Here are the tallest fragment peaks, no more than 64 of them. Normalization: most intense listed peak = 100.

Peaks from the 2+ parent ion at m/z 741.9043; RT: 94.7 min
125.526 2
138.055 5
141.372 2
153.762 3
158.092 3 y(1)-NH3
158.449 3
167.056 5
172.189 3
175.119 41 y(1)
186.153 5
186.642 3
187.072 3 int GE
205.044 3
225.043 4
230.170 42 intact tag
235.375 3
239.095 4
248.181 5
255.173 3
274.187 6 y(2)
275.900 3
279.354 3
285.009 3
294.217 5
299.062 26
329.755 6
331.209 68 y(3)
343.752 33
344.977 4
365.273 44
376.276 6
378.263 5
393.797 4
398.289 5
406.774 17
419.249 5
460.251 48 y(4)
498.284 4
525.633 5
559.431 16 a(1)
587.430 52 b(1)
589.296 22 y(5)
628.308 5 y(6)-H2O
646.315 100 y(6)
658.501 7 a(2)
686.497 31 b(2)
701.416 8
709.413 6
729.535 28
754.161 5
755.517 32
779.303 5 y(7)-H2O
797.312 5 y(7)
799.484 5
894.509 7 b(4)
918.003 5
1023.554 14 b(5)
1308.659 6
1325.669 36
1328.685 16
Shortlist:
#1 [TMT6plex]-K[TMT6plex]VC[Trioxidation]GEEGVR	good, 90%
Chemical formula: C55[13C]8H109N15[15N]2O21S
Error: +1.8 ppm
Explained intensity: 56%
Bonds covered: 8 of 8
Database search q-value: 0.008
Protein match: Epidermal growth factor receptor kinase substrate 8-like protein 2 (EPS8L2, Q9H6S3)
Taxon: Homo sapiens
Neutral mass: 1481.794 Da
Residues the ladder does not order: none

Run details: Species: Homo sapiens. Conditions of this sample: material: lung tissue; clinical group: never-smoker lung adenocarcinoma without EGFR or ALK alteration; extract: tryptic peptides, high-pH reversed-phase fraction, global proteome; fraction: 10. The proteins had been digested by trypsin. Instrument used: Q Exactive. Fragmentation used: HCD.